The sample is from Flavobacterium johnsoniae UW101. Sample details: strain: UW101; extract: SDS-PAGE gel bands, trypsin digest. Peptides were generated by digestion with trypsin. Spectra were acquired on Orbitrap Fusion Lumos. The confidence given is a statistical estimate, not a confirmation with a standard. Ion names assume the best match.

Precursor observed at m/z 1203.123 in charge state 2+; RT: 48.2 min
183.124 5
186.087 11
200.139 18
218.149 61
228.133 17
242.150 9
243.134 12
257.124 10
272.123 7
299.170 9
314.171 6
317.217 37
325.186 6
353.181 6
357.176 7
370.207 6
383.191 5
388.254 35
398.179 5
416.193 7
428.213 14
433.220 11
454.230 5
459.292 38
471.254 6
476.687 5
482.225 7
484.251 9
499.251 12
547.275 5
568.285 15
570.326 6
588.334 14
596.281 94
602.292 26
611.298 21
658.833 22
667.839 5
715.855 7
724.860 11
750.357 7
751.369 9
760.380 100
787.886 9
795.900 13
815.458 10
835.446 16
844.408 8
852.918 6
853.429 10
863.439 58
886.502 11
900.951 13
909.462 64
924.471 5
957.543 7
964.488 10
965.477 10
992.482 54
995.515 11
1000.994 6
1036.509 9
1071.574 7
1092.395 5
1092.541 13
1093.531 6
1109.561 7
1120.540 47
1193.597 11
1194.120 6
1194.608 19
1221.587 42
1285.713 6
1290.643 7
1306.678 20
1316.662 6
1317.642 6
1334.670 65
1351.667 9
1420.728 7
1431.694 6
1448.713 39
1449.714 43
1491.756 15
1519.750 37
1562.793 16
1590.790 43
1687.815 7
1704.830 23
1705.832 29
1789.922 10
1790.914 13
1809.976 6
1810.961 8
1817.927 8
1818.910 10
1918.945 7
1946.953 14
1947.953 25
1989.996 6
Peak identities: y2+ +AK (218.149) | y3+ +V (317.217) | y4+ +A (388.254) | y5+ +A (459.292) | y6+ +E (588.334) | y8+ +NL (815.458) | y9+ +A (886.502) | y10+ +A (957.543) | y11+ +N (1071.574) | y13+ +TL (1285.713) | y18+ (1809.976) | b1+ +[+26.0157]-R (183.124) | b3+ +YS (433.220) | b4+ +Y (596.281) | b6+ +PG (750.357) | b7+ +I (863.439) | b8+ +E (992.482) | b9+ +Q (1120.540) | b10+ +T (1221.587) | b11+ +L (1334.670) | b11++ (667.839) | b12+ +N (1448.713) | b12++ (724.860) | b13+ +A (1519.750) | b13++ (760.380) | b14+ +A (1590.790) | b14++ (795.900) | b15+ +N (1704.830) | b15++ (852.918) | b16+ +L (1817.927) | b16++ (909.462) | b17+ +E (1946.953) | y2-H2O+ (200.139) | y6-H2O+ (570.326) | b3-NH3+ (416.193) | b11-H2O+ (1316.662) | b11-NH3+ (1317.642) | b11-H2O++ (658.833) | b12-NH3+ (1431.694) | b12-H2O++ (715.855) | b13-H2O++ (751.369) | b15-NH3+ (1687.815) | b15-NH3++ (844.408) | b16-NH3++ (900.951) | b17-NH3++ (965.477) | b18-NH3++ (1000.994) | b19-NH3++ (1036.509) | a4+ (568.285) | a7+ (835.446) | a8+ (964.488) | a9+ (1092.541) | a10+ (1193.597) | a11+ (1306.678) | a12+ (1420.728) | a13+ (1491.756) | a14+ (1562.793) | a16+ (1789.922) | precursor-H2O++ (1194.120) | precursor-NH3++ (1194.608) | internal NA (186.087) | internal LN (228.133) | internal AAV (242.150) | internal IE (243.134) | internal NAA (257.124) | internal EAA (272.123) | internal LNA (299.170) | internal LEA (314.171) | internal NLE (357.176) | internal LNAA (370.207) | internal GIEQ (428.213) | b12+ 13C (1449.714) | b15+ 13C (1705.832) | a16+ 13C (1790.914) | b17+ 13C (1947.953)
Rank 1: [+26.0157]-RYSYPGIEQTLNAANLEAAVAK 60%
Neutral mass: 2404.231 Da